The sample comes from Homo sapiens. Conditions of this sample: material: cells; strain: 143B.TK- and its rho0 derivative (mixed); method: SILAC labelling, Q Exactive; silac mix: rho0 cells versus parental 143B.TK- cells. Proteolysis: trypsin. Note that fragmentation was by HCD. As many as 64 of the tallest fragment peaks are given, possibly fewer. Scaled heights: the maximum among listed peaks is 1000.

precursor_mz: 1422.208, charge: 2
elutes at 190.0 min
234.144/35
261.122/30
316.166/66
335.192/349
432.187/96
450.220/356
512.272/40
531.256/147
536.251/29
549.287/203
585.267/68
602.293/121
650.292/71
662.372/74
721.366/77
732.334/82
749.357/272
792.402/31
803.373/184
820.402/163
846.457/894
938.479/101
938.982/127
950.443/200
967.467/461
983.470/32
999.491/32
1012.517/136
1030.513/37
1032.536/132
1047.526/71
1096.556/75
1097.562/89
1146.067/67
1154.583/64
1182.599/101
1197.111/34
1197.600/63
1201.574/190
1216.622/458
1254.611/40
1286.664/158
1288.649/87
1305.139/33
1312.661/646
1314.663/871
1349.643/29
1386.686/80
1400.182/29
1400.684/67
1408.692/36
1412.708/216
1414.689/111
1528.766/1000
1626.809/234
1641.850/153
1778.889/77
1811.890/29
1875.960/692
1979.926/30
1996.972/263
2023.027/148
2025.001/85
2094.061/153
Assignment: AFPYGNVAFPHLPGSAPSWPSLVDTSK picked at isotope +1 [90%]
Chemical formula: C134H192N32O37
Matched intensity: 87%
Bond coverage: 18 of 26
Organism: Homo sapiens
Residues whose order the peaks leave open: A1-F2, P10-H11, P13-A16, P17-S18, P20-S21, S26-K27
Peak assignments: 234.144 y2, 335.192 y3, 450.220 y4, 549.287 y5, 662.372 y6, 846.457 y8, 1032.536 y9, 1216.622 y11, 1528.766 y15, 1641.850 y16, 1875.960 y18, 938.479 y18(2+), 2023.027 y19, 1182.599 y23(2+), 1312.661 y25(2+), 316.166 b3, 536.251 b5, 650.292 b6, 749.357 b7, 820.402 b8, 967.467 b9, 1201.574 b11, 1314.663 b12, 1626.809 b16, 1996.972 b19, 1197.111 b23(2+), 1254.611 b24(2+), 1305.139 b25(2+), 1414.689 y14-NH3, 732.334 b7-NH3, 803.373 b8-NH3, 950.443 b9-NH3, 721.366 a7, 792.402 a8, 1286.664 a12, 1412.708 prec-H2O(2+), 261.122 int(PY), 432.187 int(PYGN), 512.272 int(PSLVD), 531.256 int(PYGNV), 602.293 int(PYGNVA), 938.982 y18(2+) 13C